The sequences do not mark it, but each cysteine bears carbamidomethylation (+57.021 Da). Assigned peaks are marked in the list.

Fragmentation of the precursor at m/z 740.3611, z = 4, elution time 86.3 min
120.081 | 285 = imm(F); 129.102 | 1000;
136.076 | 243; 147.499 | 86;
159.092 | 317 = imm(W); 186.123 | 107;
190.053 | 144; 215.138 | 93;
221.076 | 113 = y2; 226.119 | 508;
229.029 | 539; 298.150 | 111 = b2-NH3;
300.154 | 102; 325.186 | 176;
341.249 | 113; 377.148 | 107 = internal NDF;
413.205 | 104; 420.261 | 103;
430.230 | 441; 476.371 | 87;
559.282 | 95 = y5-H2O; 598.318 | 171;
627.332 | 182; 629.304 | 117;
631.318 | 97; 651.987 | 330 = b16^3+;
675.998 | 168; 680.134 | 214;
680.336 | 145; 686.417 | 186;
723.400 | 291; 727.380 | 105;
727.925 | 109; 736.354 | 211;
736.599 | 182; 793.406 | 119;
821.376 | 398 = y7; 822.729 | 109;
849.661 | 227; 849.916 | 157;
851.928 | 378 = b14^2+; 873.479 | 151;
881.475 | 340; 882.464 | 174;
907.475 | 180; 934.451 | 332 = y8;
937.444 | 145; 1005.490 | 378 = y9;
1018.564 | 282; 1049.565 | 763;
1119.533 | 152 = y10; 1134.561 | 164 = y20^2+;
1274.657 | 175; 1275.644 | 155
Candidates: {"KWNDFAEDSLRVIQHNALEDRSISD": "90%"}
Modified residues: none
Molecular formula: C127H196N38O44
Mass error: -3.9 ppm
Share of listed intensity explained: 26%
Bonds covered: 7 of 24
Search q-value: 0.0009
Source protein: Dynamin-like GTPase OPA1, mitochondrial (OPA1, O60313)
Protein positions: 713-737
Observed mass: 2957.415 Da
Stretches of unproven order: K1-F5, A6-Q14, E19-I23, S24-D25

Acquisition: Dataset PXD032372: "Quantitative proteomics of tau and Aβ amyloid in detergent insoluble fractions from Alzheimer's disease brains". Organism of origin: Homo sapiens. Sample conditions: material: frontal cortex; clinical group: Alzheimer's disease. Peptides were produced with Lys-N as the protease. Acquisition details: instrument Orbitrap Eclipse, fragmentation HCD.